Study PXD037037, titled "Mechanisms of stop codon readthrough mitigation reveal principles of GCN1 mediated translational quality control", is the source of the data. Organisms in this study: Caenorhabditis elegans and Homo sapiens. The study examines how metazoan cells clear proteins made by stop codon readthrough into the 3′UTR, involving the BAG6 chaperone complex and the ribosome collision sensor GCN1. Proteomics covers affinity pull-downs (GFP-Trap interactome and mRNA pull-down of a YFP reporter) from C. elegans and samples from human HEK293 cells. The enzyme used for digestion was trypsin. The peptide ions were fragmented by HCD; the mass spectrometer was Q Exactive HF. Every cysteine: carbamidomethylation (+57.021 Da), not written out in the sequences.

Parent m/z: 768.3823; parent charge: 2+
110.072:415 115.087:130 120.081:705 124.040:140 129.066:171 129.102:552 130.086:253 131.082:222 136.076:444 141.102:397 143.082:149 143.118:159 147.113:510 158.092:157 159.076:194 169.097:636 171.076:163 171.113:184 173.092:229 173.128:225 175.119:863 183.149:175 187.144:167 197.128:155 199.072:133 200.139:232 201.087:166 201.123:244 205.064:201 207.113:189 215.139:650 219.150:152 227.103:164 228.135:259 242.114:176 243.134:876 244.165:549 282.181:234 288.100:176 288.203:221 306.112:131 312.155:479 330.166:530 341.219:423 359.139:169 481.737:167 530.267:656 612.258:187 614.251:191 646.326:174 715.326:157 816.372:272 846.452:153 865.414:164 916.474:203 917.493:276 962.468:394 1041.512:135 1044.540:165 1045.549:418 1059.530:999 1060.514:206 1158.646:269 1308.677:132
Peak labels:
147.113 → y1
244.165 → y2
962.468 → y8
481.737 → y8^2+
1059.530 → y9
530.267 → y9^2+
243.134 → b2
330.166 → b3
865.414 → b8
129.102 → y1-H2O
130.086 → y1-NH3
1041.512 → y9-H2O
312.155 → b3-H2O
215.139 → a2
110.072 → imm(H)
120.081 → imm(F)
136.076 → imm(Y)
First choice: IESFPPGHYYTPK
Est. probability: 99%
Could also be: none
Elemental formula: C74H102N16O20
Share of listed intensity explained: 44%
Bonds covered: 7 of 12
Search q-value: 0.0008
Source protein: Asparagine synthetase [glutamine-hydrolyzing] (asns-2, Q21463)
Location: 176-188
Neutral mass: 1534.750 Da